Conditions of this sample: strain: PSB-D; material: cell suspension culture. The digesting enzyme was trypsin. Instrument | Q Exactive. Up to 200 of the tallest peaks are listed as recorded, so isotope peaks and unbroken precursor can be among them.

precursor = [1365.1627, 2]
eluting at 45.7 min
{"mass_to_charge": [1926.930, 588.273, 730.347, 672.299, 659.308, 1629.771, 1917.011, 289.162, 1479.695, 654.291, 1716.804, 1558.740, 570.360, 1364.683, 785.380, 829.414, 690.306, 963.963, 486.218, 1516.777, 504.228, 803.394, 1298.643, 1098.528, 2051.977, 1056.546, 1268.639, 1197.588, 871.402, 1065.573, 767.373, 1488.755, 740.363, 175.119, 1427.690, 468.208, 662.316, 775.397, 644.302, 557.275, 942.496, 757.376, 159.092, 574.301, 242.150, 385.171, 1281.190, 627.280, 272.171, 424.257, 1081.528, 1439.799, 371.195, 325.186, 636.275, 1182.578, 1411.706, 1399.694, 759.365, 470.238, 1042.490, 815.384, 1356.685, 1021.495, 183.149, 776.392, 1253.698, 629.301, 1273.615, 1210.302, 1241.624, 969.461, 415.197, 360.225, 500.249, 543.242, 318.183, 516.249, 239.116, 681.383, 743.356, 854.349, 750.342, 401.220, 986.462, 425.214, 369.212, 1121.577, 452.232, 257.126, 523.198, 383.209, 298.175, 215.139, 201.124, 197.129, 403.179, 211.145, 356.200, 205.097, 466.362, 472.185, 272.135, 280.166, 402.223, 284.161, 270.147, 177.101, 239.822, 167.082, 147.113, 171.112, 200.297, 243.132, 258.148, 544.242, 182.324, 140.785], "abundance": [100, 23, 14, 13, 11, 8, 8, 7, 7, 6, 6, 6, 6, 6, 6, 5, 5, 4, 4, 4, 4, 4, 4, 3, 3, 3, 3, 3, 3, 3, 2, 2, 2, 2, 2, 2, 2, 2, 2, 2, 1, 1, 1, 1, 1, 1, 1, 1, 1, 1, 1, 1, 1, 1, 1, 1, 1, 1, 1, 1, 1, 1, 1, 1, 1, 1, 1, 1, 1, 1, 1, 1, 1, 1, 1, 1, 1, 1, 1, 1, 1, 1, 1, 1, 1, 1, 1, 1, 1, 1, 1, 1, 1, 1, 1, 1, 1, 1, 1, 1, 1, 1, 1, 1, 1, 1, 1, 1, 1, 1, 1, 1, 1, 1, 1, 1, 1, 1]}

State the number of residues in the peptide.
It has 25 residues.

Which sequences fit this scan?
- DSSLTWIPLSAMENQNLVAAPSDNR 99%

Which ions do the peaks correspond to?
175.119 is y1 +R, 289.162 is y2 +N, 588.273 is y5 +PSD, 659.308 is y6 +A, 730.347 is y7 +A, 829.414 is y8 +V, 942.496 is y9 +L, 1056.546 is y10 +N, 1298.643 is y12 +NQ, 1427.690 is y13 +E, 1558.740 is y14 +M, 1629.771 is y15 +A, 815.384 is y15²⁺, 1716.804 is y16 +S, 1926.930 is y18 +PL, 963.963 is y18²⁺, 403.179 is b4, 504.228 is b5 +T, 690.306 is b6 +W, 803.394 is b7 +I, 272.135 is y2-NH3, 385.171 is b4-H2O, 486.218 is b5-H2O, 672.299 is b6-H2O, 785.380 is b7-H2O, 662.316 is a6, 775.397 is a7, 171.112 is internal VA, 183.149 is internal IP-CO, 197.129 is internal LT-H2O, 201.124 is internal SL, 211.145 is internal IP, 215.139 is internal LT, 242.150 is internal VAA, 280.166 is internal PLS-H2O, 298.175 is internal PLS, 369.212 is internal PLSA, 383.209 is internal LTW-H2O, 401.220 is internal LTW, 470.238 is internal NQNL, 159.092 is imm. W

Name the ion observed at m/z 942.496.
The signal at m/z 942.496 is annotated y9: the last 9 residues (LVAAPSDNR), charge 1+.

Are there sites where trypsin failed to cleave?
Missed sites: 0.

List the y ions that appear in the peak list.
y1, y2, y5, y6, y7, y8, y9, y10, y12, y13, y14, y15, y16 and y18.